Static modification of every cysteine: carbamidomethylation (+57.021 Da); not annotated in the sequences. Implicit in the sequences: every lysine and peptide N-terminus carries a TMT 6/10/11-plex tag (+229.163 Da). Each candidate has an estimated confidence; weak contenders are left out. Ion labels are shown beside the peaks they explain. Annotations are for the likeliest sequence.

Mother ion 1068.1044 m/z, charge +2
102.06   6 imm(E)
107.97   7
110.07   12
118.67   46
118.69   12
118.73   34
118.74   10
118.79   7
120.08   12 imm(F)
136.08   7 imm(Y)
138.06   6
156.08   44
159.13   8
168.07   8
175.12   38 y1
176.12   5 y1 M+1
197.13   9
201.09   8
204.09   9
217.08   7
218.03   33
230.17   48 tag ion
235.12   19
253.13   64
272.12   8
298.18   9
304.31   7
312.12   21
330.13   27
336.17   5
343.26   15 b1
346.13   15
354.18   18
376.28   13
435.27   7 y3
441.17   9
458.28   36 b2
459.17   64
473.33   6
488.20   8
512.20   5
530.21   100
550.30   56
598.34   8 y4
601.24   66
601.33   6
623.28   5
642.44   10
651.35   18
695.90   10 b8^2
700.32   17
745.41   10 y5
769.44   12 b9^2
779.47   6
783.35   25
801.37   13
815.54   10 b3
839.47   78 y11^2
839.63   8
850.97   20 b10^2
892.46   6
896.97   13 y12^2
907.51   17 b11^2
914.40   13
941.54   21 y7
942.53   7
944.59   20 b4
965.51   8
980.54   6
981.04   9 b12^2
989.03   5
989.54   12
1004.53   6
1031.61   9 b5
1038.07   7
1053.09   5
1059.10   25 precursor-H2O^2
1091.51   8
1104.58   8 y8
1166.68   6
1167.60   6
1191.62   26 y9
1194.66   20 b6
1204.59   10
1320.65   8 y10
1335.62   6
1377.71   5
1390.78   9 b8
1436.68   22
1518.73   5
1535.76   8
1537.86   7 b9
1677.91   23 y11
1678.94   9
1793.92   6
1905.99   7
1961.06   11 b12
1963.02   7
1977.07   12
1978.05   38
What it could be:
  LDKESYPVFYLFR - 99%
Formula: C98[13C]8H157N19[15N]2O25
Mass error: +3.5 ppm
Share of listed intensity explained: 33%
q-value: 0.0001
From protein: Endoplasmic reticulum resident protein 29 (Erp29, P52555)
Protein positions: 110-122
Species: Rattus norvegicus
Measured neutral mass: 2134.194 Da
Residues whose order the peaks leave open: P7-V8

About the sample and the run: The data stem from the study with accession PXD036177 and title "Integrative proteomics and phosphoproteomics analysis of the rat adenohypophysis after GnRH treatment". The sample analysed here came from Rattus norvegicus. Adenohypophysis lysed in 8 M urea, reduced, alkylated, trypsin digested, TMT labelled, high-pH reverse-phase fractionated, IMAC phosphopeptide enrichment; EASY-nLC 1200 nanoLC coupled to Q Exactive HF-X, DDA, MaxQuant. Digestion: trypsin. Note that fragmentation was by HCD.